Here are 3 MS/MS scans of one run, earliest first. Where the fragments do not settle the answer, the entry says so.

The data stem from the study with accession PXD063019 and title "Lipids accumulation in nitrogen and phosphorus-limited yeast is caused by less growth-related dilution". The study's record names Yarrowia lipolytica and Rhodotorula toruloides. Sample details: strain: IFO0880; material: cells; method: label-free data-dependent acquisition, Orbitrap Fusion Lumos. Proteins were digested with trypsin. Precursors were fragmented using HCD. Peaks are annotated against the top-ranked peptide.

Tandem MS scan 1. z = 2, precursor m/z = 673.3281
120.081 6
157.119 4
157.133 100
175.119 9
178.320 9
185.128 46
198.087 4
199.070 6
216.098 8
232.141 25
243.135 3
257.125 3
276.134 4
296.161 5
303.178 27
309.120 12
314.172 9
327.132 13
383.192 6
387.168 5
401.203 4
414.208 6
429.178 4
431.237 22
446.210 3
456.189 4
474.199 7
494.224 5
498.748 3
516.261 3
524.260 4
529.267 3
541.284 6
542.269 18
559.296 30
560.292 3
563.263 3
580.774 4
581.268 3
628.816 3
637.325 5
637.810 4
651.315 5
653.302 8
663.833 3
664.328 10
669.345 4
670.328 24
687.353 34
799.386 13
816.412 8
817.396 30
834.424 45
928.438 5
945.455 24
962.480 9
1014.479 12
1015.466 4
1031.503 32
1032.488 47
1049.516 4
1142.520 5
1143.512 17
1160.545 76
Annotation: y1 +R (175.119), y2 +G (232.141), y3 +A (303.178), y4 +Q (431.237), y5 +Q (559.296), y6 +Q (687.353), y7 +F (834.424), y8 +Q(-17.03) (945.455), y9 +S (1032.488), y10(2+) +E (581.268), y11(2+) +L (637.810), b2 +AL (185.128), b3 +E (314.172), b4 +S (401.203), y4-NH3 (414.208), y5-NH3 (542.269), y6-NH3 (670.328), y7-NH3 (817.396), y9-H2O (1014.479), y9-NH3 (1015.466), y10-H2O (1143.512), b3-H2O (296.161), b4-H2O (383.192), b5-H2O (494.224), a2 (157.133), precursor-H2O(2+) (664.328), int(SQ(-17.03)) (199.070), int(LE) (243.135), int(QQ) (257.125), int(FQ) (276.134), int(Q(-17.03)FQ) (387.168), int(SQ(-17.03)FQ) (474.199), imm F (120.081)
Call: ALESQ(-17.03)FQQQAGR - 75%

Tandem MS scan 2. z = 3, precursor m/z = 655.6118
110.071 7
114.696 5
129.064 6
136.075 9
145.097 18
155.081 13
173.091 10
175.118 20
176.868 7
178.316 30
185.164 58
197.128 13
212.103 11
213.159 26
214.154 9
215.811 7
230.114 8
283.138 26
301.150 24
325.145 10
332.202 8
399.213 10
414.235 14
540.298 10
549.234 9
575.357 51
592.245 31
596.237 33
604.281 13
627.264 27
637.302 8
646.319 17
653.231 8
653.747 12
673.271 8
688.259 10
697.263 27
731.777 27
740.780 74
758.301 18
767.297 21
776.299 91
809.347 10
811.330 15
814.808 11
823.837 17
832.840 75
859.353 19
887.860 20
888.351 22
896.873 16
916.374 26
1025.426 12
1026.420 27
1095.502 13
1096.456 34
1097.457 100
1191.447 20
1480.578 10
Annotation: y1 +R (175.118), y3 +SH (399.213), y4 +C(+125.05) (627.264), y5 +M (758.301), y6 +T (859.353), y7 +G (916.374), y9 +GW(+31.99) (1191.447), y9(2+) (596.237), y10(2+) +D (653.747), y11(2+) +S (697.263), y12 +S (1480.578), y12(2+) (740.780), y13(2+) +A (776.299), y14(2+) +L (832.840), y15(2+) +Q (896.873), b2 +AT (173.091), b3 +Q (301.150), b4 +L (414.235), y11-H2O(2+) (688.259), y12-H2O(2+) (731.777), y13-H2O(2+) (767.297), y14-H2O(2+) (823.837), y15-H2O(2+) (887.860), y15-NH3(2+) (888.351), b2-H2O (155.081), b3-H2O (283.138), a2 (145.097), int(TQ-H2O) (212.103), int(TQ) (230.114), imm H (110.071)
Call: ATQLASSDGW(+31.99)GTMC(+125.05)SHR - 90%
Formula: C79H121N25O30S2

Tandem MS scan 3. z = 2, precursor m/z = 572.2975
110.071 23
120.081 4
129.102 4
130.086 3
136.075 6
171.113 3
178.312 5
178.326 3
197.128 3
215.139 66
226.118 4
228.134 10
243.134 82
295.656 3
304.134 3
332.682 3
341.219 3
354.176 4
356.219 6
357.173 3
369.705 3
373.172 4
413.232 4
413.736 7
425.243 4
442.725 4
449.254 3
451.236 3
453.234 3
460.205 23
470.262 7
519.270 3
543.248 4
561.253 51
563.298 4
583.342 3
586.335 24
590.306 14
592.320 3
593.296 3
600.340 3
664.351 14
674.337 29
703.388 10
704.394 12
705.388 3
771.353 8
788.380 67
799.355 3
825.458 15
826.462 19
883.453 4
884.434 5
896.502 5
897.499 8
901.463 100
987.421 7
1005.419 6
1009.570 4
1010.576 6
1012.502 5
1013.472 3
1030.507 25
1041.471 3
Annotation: y3 +D(-18.01)EK (373.172), y4 +S (460.205), y5 +T (561.253), y6 +L (674.337), y7 +N (788.380), y8 +I (901.463), y8(2+) (451.236), y9 +E (1030.507), b2 +LE (243.134), b3 +I (356.219), b4 +N (470.262), b5 +L (583.342), y1-H2O (129.102), y1-NH3 (130.086), y7-NH3 (771.353), y8-H2O (883.453), y8-NH3 (884.434), y8-NH3(2+) (442.725), y9-H2O (1012.502), y9-NH3 (1013.472), b4-NH3 (453.234), a2 (215.139), precursor-H2O(2+) (563.298), int(IN) (228.134), int(INL) (341.219)
Call: LEINLTSD(-18.01)EK - 50%; or LEINLTSDE(-18.01)K - 30%; or LEINLTS(-18.01)DEK - 10%